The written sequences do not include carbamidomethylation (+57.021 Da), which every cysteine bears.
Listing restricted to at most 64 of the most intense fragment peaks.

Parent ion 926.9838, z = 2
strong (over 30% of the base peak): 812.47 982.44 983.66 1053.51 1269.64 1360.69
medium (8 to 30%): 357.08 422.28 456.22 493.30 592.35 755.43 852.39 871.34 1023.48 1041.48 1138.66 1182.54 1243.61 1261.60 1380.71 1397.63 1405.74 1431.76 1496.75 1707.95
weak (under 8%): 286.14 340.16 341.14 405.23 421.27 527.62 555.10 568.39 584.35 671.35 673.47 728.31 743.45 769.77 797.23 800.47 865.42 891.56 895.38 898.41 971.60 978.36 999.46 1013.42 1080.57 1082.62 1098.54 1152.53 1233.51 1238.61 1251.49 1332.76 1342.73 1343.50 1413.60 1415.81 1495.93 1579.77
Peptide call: DLGAVQSEAGLGYVAFQK - high
Neutral mass: 1851.953 Da | Order not shown by the fragments: D1-G3, G10-L11, F16-K18
Explained peaks: y3 (422.28), y4 (493.30), y5 (592.35), y6 (755.43), y7 (812.47), y9 (982.44), y10 (1053.51), y11 (1182.54), y12 (1269.64), y13 (1397.63), y14 (1496.75), b3 (286.14), b4 (357.08), b5 (456.22), b6 (584.35), b7 (671.35), b8 (800.47), b9 (871.34), b11 (1041.48), b12 (1098.54), b13 (1261.60), b14 (1360.69), b15 (1431.76), y3-NH3 (405.23), y13-NH3 (1380.71), b4-NH3 (340.16), b11-H2O (1023.48), b12-H2O (1080.57), b13-H2O (1243.61), b14-H2O (1342.73), b15-H2O (1413.60), a11 (1013.42), a13 (1233.51), a14 (1332.76)

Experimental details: This one is from Leishmania donovani. Recorded for this sample: strain: HU3; material: promastigote cells; time: mid-logarithmic growth phase; medium: RPMI with 10% fetal bovine serum and hemin. Digestion was done with trypsin. Spectrometer: LTQ Orbitrap Velos. Low-resolution MS/MS; allow 0.5 m/z on fragment masses.